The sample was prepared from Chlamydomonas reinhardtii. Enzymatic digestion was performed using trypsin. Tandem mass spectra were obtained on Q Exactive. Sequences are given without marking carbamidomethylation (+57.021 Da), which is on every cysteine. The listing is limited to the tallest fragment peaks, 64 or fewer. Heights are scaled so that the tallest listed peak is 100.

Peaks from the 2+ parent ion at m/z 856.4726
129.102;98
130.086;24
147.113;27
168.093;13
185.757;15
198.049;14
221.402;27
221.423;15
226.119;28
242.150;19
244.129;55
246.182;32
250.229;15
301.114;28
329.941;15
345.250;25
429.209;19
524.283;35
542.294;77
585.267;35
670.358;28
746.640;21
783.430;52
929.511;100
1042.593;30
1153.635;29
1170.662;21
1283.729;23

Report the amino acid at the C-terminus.
K, lysine.

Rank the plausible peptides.
ANDKIQLPSWVDVVK [very strong]

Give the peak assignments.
{"147.113": "y1 +K", "246.182": "y2 +V", "345.250": "y3 +V", "929.511": "y8", "1042.593": "y9 +L", "1170.662": "y10 +Q", "1283.729": "y11 +I", "301.114": "b3 +AND", "429.209": "b4 +K", "542.294": "b5 +I", "670.358": "b6 +Q", "783.430": "b7 +L", "129.102": "y1-H2O", "130.086": "y1-NH3", "1153.635": "y10-NH3", "524.283": "b5-H2O", "242.150": "IQ internal", "244.129": "DK internal", "585.267": "PSWVD internal"}